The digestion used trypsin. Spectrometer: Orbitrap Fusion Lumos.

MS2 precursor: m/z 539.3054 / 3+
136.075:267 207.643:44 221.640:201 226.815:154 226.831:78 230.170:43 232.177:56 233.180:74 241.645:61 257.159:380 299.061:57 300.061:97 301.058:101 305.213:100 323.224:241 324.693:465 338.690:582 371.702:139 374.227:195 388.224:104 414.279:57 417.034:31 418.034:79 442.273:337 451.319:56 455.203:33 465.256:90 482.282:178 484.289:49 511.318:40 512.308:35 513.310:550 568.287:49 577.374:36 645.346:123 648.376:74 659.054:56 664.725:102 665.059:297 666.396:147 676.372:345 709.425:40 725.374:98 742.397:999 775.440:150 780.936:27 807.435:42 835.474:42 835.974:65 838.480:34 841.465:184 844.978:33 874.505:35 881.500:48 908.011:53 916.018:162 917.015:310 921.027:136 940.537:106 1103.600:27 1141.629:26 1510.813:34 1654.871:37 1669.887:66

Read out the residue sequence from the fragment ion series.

A neutral mass of 1614.894 Da follows from the precursor at m/z 539.3054 with charge 3+.

Reading from the C-terminal end, the y series starts at water plus a proton (19.018):
y(n) 482.282: +463.264 = an open gap
y(n) 645.346: +163.064 = Y
y(n) 742.397: +97.051 = P
y(n) 841.465: +99.068 = V
y(n) 940.537: +99.072 = V
y(n) 1103.600: +163.063 = Y
Last y ion to whole peptide (MH+): 512.30 = a gap, perhaps A + H, after taking off the terminal +304.21

b series, N-terminal end first, starting from the mass of a proton (1.007):
b1 442.273: +441.266 = H with the terminal +304.21
b2 513.310: +71.037 = A
b3 676.372: +163.062 = Y
b4 775.440: +99.068 = V
b5 874.505: +99.065 = V

Reading, N- to C-terminus: [+304.2071]-HAYVVPY[gap 463.264] (unresolved stretches are given as masses).

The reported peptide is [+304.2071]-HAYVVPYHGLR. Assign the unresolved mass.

HGLR weighs 463.266, for the gap of 463.264.
Whole peptide: calculated 1614.896 Da, measured 1614.894.

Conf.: very high
Marked peaks:
- imm Y, 136.075
- b1²⁺, 221.640
- y4²⁺, 241.645
- b2²⁺, 257.159
- intact tag, 305.213
- b3²⁺, 338.690
- y6²⁺, 371.702
- b4²⁺, 388.224
- a1, 414.279
- b1, 442.273
- int. PYHG, 455.203
- y4-NH3, 465.256
- y4, 482.282
- b2, 513.310
- int. PYHGL, 568.287
- y5, 645.346
- a3, 648.376
- b3, 676.372
- y6-NH3, 725.374
- y6, 742.397
- b4, 775.440
- y7, 841.465
- b5, 874.505
- y8, 940.537
- y9, 1103.600